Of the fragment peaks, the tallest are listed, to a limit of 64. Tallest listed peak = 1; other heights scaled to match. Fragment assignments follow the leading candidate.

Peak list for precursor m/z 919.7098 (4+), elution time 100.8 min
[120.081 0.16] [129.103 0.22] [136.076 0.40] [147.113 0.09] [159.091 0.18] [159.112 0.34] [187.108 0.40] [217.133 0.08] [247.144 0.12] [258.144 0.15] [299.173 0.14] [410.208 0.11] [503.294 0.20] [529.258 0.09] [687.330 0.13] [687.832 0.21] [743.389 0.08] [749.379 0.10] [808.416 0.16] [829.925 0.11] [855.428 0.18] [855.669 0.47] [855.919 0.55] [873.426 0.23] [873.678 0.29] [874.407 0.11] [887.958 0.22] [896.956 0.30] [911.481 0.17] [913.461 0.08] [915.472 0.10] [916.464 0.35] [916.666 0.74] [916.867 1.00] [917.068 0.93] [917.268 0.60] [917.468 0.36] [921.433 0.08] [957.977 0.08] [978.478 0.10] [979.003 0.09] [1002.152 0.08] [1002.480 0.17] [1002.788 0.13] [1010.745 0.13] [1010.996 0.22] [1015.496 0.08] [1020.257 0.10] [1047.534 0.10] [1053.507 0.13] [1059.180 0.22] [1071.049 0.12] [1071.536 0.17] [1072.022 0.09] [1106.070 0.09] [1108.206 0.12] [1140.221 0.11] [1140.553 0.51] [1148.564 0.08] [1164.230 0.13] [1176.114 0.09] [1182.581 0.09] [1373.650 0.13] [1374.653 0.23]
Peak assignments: 808.416 is y7, 1182.581 is y10 +MDK, 896.956 is y16^2, 978.478 is y17^2 +Y, 1071.049 is y19^2 +NA, 1002.152 is y26^3, 1140.221 is y30^3, 855.428 is y30^4, 187.108 is b2 +SV, 258.144 is b3 +A, 887.958 is y16-H2O^2, 159.112 is a2, 299.173 is internal-INA, 120.081 is imm(F), 136.076 is imm(Y), 159.091 is imm(W), 1002.480 is y26^3 iso1
Possible identities: {"SVAPFGLC(cam)FNSNKINAYPSVDLVMDKPN(-nh3)GPVWR": 0.35}
Measured neutral mass: 3674.810 Da

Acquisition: Proteins were digested with trypsin. Instrument: Orbitrap Exploris 480, HCD.